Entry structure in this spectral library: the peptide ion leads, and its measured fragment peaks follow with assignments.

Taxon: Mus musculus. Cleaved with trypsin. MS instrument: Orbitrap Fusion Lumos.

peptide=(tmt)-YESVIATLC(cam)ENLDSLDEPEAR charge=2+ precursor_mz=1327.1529
120.240 [8]
140.899 [8]
157.108 [11] y1-H2O
158.093 [13] y1-NH3
175.119 [40] y1
182.186 [8]
189.764 [9]
199.108 [11] internal EP-CO
213.785 [9]
227.103 [23] internal EP
230.170 [100] tag ion
246.156 [68] y2
258.844 [8]
273.337 [9]
293.732 [8]
365.239 [25] a1
380.060 [8]
382.861 [8]
393.234 [26] b1
399.397 [9]
432.988 [8]
455.224 [22] y4-NH3
469.611 [9]
472.252 [75] y4
494.280 [13] a2
494.980 [9]
522.276 [52] b2
581.315 [13] a3
583.284 [15] y5-H2O
591.297 [23] b3-H2O
601.294 [68] y5
609.308 [68] b3
660.340 [10]
680.382 [34] a4
690.369 [13] b4-H2O
708.378 [48] b4
821.458 [35] b5
892.497 [18] b6
912.390 [8]
916.437 [30] y8
975.529 [10] b7-H2O
1368.256 [10]
1909.158 [10]
Confidence in the match: 0.99

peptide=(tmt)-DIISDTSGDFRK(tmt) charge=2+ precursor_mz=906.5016
120.081 [5] Imm-F
121.029 [10]
136.076 [3]
149.060 [37]
155.082 [3]
158.093 [4]
158.130 [3]
173.150 [4]
175.119 [10]
176.160 [4]
186.153 [4]
188.160 [7]
230.171 [77] tag ion
248.181 [20]
273.213 [19]
287.151 [5]
304.177 [4] internal FR
322.188 [29]
340.226 [3]
344.194 [3]
345.198 [100] b1
359.213 [6]
376.276 [48] y1
391.209 [3]
430.266 [3]
430.287 [28] a2
458.282 [49] b2
515.351 [3] y2-NH3
520.291 [3] y7++
527.304 [5]
532.378 [4] y2
543.371 [7] a3
571.366 [20] b3
658.399 [9] b4
662.419 [25] y3-NH3
679.446 [77] y3
682.316 [8]
727.871 [11]
773.425 [29] b5
834.466 [4] y5-NH3
874.473 [4] b6
897.491 [3] parent-H2O++
897.987 [10] parent-NH3++
921.497 [4] y6-NH3
938.525 [4] y6
961.505 [3] b7
1018.523 [3] b8
1022.547 [10] y7-NH3
1039.573 [24] y7
1110.545 [4]
1133.551 [16] b9
1137.587 [3]
1154.599 [5] y8
1224.607 [6] y9-NH3
1241.632 [11] y9
1297.611 [4]
1354.717 [10] y10
1450.781 [3] y11-NH3
1467.798 [12] y11
1582.836 [4]
1636.846 [4]
1653.859 [4]
1654.867 [13]
1657.873 [8]
Confidence in the match: 0.99